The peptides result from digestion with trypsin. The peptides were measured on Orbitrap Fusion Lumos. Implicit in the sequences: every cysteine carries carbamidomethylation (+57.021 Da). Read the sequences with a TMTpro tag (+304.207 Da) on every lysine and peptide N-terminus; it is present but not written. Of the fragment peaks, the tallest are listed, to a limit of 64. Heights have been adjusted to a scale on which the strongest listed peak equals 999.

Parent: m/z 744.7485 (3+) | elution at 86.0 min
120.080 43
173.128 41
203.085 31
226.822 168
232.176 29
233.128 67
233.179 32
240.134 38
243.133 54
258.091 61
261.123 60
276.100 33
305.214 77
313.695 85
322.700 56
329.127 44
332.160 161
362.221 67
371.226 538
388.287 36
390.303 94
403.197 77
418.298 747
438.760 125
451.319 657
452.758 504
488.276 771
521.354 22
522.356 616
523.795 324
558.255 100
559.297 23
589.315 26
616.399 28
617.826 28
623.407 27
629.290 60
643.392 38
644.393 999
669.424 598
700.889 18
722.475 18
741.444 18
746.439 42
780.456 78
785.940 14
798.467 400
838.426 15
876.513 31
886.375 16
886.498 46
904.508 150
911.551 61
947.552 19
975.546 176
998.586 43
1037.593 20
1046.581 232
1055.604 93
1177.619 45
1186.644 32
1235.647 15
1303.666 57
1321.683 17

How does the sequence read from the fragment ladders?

The precursor has m/z 744.7485 and charge 3+, which gives a neutral mass of 2231.224 Da.

Reading from the C-terminal end, the y series starts at water plus a proton (19.018):
y1 451.319: +432.301 = K(+304.21)
y2 522.356: +71.037 = A
y3 669.424: +147.068 = F
y4 798.467: +129.043 = E
y5 911.551: +113.084 = L/I
y6 998.586: +87.035 = S
y7 1055.604: +57.018 = G
y8 1186.644: +131.040 = M
What remains between the final y ion and the whole peptide (MH+)? 1045.59 = a gap of unknown composition

From a start of one proton (1.007), the b ions read from the N-terminal end:
b1 418.298: +417.291 = L/I with the terminal +304.21
b3 644.393: +226.095 = possibly E + P (order not shown)
b4 741.444: +97.051 = P
b5 904.508: +163.064 = Y
b6 975.546: +71.038 = A
b7 1046.581: +71.035 = A
b8 1177.619: +131.038 = M
b10 1321.683: +144.064 = possibly G + S (order not shown)

Partial sequence: L<gap 226.095>PYAAMGSLEFAK. L stands for leucine or isoleucine, which have the same mass.

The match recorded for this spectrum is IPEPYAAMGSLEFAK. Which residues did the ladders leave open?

PE weighs 226.095, for the gap of 226.095.
Total: 2231.216 Da calculated, 2231.224 Da from the precursor.

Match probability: 0.99
Fragment matches:
b3 644.393
b1 418.298
y1 451.319
y2 522.356
y3 669.424
y4 798.467
b7 1046.581
b6 975.546
internal PYA 332.160
b5 904.508
internal PEPYA 558.255
a1 390.303
y7 1055.604
y4-H2O 780.456
tag ion 305.214
internal PYAA 403.197
internal PY-CO 233.128
internal MGS-H2O 258.091
y5 911.551
internal PY 261.123
internal PEPYAA 629.290
b10-H2O 1303.666
internal LE 243.133
b5-H2O 886.498
b8 1177.619
y6 998.586
imm(F) 120.080
internal MGS 276.100
y8 1186.644
internal AM 203.085
a5 876.513
a3 616.399
y7-H2O 1037.593
a6 947.552
b4 741.444
b10 1321.683